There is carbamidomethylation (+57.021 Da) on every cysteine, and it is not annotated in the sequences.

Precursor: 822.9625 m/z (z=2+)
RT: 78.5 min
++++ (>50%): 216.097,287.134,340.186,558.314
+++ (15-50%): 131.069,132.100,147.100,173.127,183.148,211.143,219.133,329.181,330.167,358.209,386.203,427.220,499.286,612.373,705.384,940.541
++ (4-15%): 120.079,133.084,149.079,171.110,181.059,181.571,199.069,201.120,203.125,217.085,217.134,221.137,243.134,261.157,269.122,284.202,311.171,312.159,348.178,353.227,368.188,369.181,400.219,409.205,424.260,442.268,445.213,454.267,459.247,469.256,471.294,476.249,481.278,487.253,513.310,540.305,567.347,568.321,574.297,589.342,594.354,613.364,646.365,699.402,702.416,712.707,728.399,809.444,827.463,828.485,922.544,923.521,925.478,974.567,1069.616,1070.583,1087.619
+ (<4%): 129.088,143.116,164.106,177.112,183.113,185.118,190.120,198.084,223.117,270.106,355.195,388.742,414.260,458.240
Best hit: SQAVILSQLFPLESI [almost certain, 99%]
Molecular formula: C76H125N17O23 | Calculated monoisotopic mass: 1643.9134 Da | Error: -1.8 ppm | Explained intensity: 75% | Taxon: Homo sapiens
Labelled peaks: y1 at 132.100; y2 at 219.133; y3 at 348.178; y5 at 558.314; y6 at 705.384; b2 at 216.097; b3 at 287.134; b4 at 386.203; b5 at 499.286; b6 at 612.373; b7 at 699.402; b8 at 827.463; b9 at 940.541; b10 at 1087.619; y2-H2O at 201.120; y3-H2O at 330.167; y5-H2O at 540.305; b2-H2O at 198.084; b2-NH3 at 199.069; b3-H2O at 269.122; b3-NH3 at 270.106; b4-H2O at 368.188; b4-NH3 at 369.181; b5-H2O at 481.278; b6-H2O at 594.354; b8-H2O at 809.444; b9-H2O at 922.544; b9-NH3 at 923.521; b10-H2O at 1069.616; b10-NH3 at 1070.583; a4 at 358.209; a5 at 471.294; internal PL-CO at 183.148; internal PL at 211.143; internal LE at 243.134; internal LF at 261.157; internal LSQ-H2O at 311.171; internal LSQ at 329.181; internal PLE at 340.186; internal PLES at 427.220; internal ILSQ at 442.268; internal SQLF at 476.249; internal FPLE at 487.253; immonium F at 120.079

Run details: Sample species: Homo sapiens. Recorded for this sample: material: tear fluid; extract: endogenous peptides (10 kDa filtrate). Which protease was used? None; the peptides were measured undigested. Fragmentation: HCD; instrument: Orbitrap Eclipse.